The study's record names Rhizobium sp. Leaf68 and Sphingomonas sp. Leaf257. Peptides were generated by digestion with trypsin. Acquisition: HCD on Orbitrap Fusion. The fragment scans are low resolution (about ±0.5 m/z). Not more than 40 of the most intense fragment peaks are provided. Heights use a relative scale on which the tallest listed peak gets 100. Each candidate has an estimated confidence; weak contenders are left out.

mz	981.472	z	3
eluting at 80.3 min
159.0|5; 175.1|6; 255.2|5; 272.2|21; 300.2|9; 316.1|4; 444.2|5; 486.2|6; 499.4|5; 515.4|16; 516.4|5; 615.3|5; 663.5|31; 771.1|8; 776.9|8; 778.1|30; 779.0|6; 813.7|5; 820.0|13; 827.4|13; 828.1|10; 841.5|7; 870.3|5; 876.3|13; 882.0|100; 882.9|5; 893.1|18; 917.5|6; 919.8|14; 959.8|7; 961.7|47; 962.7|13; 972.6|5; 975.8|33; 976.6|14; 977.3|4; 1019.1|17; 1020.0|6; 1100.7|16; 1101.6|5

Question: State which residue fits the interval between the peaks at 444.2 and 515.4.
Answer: Gap of 71.2 observed, consistent with residue mass 71.0 for alanine (A).

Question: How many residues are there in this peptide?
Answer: 26 residues in total.

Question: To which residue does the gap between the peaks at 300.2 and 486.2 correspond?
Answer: That is a gap of 186.0, so it matches tryptophan (W) (residue mass 186.1).

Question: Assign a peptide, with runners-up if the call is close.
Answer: WIWEQYDHMVGGDTVQRPGGDAAVVR (0.99)

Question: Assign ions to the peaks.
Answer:
y1: 175.1
y4: 444.2
y5: 515.4
y9: 841.5
y10(2+): 499.4
y13(2+): 663.5
y16(2+): 778.1
y17(2+): 827.4
y18(2+): 893.1
y19(2+): 961.7
y20(2+): 1019.1
y21(2+): 1100.7
y22(3+): 776.9
y23(3+): 820.0
y24(3+): 882.0
y25(3+): 919.8
b2: 300.2
b3: 486.2
b4: 615.3
a2: 272.2
p-H2O(3+): 975.8
y5+i: 516.4

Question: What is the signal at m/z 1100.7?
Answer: m/z 1100.7 is labelled y21(2+), which refers to the last 21 residues (YDHMVGGDTVQRPGGDAAVVR), charge 2+.